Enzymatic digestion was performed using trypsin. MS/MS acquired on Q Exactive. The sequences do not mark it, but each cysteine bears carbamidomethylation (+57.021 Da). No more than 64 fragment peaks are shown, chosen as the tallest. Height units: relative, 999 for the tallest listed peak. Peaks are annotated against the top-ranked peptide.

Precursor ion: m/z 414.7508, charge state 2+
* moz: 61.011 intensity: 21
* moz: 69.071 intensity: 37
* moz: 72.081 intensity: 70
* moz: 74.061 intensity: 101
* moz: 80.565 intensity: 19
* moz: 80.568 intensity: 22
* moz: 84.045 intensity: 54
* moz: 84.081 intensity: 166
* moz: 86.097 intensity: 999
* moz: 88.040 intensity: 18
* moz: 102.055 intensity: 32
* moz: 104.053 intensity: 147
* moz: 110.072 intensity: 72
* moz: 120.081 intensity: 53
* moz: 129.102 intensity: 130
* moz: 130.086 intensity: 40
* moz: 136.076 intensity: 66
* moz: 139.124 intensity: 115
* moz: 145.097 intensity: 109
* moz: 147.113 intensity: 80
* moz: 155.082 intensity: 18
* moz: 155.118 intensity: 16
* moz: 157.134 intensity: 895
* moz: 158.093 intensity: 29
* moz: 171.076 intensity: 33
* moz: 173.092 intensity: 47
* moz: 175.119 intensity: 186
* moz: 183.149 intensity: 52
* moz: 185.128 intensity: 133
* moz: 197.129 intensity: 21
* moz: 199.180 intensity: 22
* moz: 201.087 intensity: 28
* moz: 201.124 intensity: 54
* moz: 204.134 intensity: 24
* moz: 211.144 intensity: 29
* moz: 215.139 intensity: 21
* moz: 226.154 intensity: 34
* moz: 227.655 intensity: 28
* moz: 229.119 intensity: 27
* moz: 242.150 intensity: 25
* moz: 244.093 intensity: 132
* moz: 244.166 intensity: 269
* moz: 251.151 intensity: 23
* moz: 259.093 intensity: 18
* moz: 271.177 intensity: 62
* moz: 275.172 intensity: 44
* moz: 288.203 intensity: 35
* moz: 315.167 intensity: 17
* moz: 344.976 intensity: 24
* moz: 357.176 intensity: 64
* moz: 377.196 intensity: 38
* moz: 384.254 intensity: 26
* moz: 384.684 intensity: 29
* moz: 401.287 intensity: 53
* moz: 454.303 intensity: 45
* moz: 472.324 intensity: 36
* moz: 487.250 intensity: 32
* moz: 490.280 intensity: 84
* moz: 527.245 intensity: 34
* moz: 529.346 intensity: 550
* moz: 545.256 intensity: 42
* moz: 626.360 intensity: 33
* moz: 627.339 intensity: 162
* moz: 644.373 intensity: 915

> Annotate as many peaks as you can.
immonium L/I: 86.097
immonium D: 88.040
a2: 157.134
y1-NH3: 158.093
y1: 175.119
b2: 185.128
int. ID-CO: 201.124
int. ID: 229.119
int. GAL: 242.150
int. DGA: 244.093
y2-NH3: 271.177
y2: 288.203
b4: 357.176
y3: 401.287
y4: 472.324
y5: 529.346
y6-H2O: 626.360
y6: 644.373

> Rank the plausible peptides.
AIDGALIR - 0.99

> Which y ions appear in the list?
y1, y2, y3, y4, y5 and y6.

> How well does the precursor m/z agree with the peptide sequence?
Theoretical m/z 414.7505; mass error +0.7 ppm.